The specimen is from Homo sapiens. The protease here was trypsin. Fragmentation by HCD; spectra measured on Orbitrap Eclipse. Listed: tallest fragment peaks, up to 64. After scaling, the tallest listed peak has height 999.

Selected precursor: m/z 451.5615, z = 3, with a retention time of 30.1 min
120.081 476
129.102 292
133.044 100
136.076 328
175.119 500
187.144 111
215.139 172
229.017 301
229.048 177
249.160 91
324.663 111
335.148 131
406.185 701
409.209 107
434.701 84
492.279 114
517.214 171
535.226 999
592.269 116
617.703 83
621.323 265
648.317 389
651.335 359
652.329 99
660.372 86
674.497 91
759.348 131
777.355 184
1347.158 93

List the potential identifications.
{"KNVESFLEAC[+57.0215]R": "90%"}

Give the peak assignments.
120.081 = imm(F); 133.044 = imm(C(cam)); 175.119 = y1; 324.663 = y5++; 335.148 = y2; 406.185 = y3; 517.214 = y4-H2O; 535.226 = y4; 648.317 = y5

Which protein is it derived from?
Leucine-rich repeat and calponin homology domain-containing protein 4 (LRCH4, O75427), residues 602 to 612.

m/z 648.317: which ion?
Identity of m/z 648.317: y5 - the last 5 residues (LEACR), charge 1+.